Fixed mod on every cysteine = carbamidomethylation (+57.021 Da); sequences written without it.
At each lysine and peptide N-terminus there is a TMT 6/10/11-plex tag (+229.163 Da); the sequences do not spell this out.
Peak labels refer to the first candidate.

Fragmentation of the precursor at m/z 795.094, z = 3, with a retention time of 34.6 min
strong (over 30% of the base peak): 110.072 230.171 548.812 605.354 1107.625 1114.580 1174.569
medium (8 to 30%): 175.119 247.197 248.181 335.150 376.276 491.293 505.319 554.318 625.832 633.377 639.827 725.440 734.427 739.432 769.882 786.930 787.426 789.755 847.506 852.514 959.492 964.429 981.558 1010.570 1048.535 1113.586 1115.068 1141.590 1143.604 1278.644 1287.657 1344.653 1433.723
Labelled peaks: 110.072 = immonium H, 175.119 = y1+, 230.171 = whole tag, 335.150 = y2+, 491.293 = b4++, 548.812 = b5++, 605.354 = b6++, 964.429 = y8+, 1174.569 = y10+, 1287.657 = y11+
Candidate peptides:
* HKQEDIPISGWAVECR (prob. 0.90)
Calculated mass: 2382.2520 Da
Matched intensity: 38%
Bonds covered: 6 of 15
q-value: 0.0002
Protein: Propionyl-CoA carboxylase alpha chain, mitochondrial (Pcca, P14882)
Position in protein: 393-408
Measured neutral mass: 2382.260 Da
Order not shown by the fragments: H1-E4, P7-I8, S9-E14

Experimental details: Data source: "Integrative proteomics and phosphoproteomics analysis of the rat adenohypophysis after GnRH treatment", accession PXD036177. Species sampled: Rattus norvegicus. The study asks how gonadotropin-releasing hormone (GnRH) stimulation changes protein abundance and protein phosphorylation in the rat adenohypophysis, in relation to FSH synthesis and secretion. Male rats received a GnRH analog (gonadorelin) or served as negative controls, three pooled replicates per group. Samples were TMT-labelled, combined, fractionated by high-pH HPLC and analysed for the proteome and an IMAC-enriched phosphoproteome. Conditions of this sample: material: adenohypophysis; multiplexed conditions: negative control and GnRH (gonadorelin) treated. Digestion enzyme: trypsin. Fragmentation by HCD; spectra measured on Q Exactive HF.